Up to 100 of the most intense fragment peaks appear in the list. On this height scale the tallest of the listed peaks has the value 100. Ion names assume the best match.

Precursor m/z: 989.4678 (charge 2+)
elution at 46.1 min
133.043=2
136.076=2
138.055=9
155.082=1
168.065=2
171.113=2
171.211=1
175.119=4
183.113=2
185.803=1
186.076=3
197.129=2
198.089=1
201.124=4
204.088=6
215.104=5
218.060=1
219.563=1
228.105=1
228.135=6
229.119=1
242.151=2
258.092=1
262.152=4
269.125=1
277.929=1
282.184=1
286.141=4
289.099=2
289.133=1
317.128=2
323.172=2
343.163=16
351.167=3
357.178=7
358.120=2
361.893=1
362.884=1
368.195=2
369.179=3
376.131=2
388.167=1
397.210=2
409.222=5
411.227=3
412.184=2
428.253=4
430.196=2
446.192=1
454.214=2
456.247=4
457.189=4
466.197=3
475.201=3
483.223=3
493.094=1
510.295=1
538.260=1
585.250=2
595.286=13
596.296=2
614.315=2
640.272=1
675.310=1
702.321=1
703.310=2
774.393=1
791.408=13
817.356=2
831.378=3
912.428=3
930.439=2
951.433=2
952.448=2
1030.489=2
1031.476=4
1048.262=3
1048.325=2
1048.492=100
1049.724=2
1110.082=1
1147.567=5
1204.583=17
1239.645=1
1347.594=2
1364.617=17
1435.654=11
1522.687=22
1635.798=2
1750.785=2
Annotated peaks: 175.119 is y(1)+ +R | 262.152 is y(2)+ +S | 409.222 is y(3)+ +F | 538.260 is y(4)+ +E | 595.286 is y(5)+ +G | 791.408 is y(7)+ +PV | 951.433 is y(8)+ +C[Carbamidomethyl] | 1048.492 is y(9)+ +P | 1147.567 is y(10)+ +V | 1204.583 is y(11)+ +G | 1364.617 is y(12)+ +C[Carbamidomethyl] | 1435.654 is y(13)+ +A | 1522.687 is y(14)+ +S | 1750.785 is y(16)+ +DI | 228.135 is b(3)+ +GAV | 343.163 is b(4)+ +D | 456.247 is b(5)+ +I | 614.315 is b(7)+ +SA | 831.378 is b(9)+ +C[Carbamidomethyl]G | 930.439 is b(10)+ +V | 1030.489 is y(9)-H2O+ | 1031.476 is y(9)-NH3+ | 1347.594 is y(12)-NH3+ | 952.448 is y(18)-NH3++ | 912.428 is b(10)-H2O+ | 428.253 is a(5)+ | 171.113 is internal AV | 183.113 is internal IS-H2O | 197.129 is internal VP | 201.124 is internal IS | 215.104 is internal VD | 218.060 is internal C[Carbamidomethyl]G | 229.119 is internal DI | 258.092 is internal PC[Carbamidomethyl] | 286.141 is internal AVD | 289.099 is internal AC[Carbamidomethyl]G | 317.128 is internal C[Carbamidomethyl]GV | 376.131 is internal SAC[Carbamidomethyl]G | 388.167 is internal AC[Carbamidomethyl]GV | 454.214 is internal VPC[Carbamidomethyl]P | 133.043 is Imm-C(cam)
Assignment: GAVDISAC[Carbamidomethyl]GVPC[Carbamidomethyl]PVGEFSR
ID confidence: high, 99%
Modified residues: carbamidomethylation on C8 and carbamidomethylation on C12; Elemental formula: C83H132N24O28S2; Share of listed intensity explained: 73%; Bonds covered: 15 of 18; Protein match: Sushi, von Willebrand factor type A, EGF and pentraxin domain-containing protein 1 (Svep1, A2AVA0); Protein positions: 1098-1116; Protein's organism: Mus musculus; Residues the ladder does not order: G1-V3, P13-V14

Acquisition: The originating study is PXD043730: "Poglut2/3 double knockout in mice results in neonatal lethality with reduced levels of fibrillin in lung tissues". The sample is from Mus musculus. Protein digestion was performed with trypsin. Tandem mass spectra were obtained on Q Exactive by means of HCD fragmentation.